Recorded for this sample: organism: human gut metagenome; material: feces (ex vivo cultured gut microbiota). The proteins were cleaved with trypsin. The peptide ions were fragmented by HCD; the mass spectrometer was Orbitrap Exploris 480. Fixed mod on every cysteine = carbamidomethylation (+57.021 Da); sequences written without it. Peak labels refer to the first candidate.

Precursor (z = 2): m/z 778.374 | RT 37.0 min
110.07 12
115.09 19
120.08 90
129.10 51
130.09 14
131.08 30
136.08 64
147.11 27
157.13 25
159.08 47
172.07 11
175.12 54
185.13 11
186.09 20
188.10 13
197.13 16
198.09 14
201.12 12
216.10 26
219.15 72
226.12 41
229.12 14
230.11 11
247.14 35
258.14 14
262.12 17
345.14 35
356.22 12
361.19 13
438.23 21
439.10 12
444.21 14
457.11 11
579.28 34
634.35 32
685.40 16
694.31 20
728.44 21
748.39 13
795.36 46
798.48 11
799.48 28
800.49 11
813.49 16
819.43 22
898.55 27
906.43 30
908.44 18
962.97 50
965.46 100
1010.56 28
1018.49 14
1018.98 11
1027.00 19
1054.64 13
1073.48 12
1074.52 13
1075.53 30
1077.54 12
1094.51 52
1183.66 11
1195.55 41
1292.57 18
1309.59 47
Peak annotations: y8 (965.46), imm. F (120.08), a2 (219.15), y1 (175.12), y9 (1094.51), y11 (1309.59), y6 (795.36), y10 (1195.55), int. NTE (345.14), b2 (247.14), y4 (579.28), y5 (694.31), y7 (908.44), y11-NH3 (1292.57), b3 (361.19)
Candidates:
1. VFNTEGLTDQFER (99%)
Share of listed intensity explained: 40%
Bonds covered: 9 of 12
Precursor neutral mass: 1554.733 Da
Residues the ladder does not order: V1-F2, Q10-E12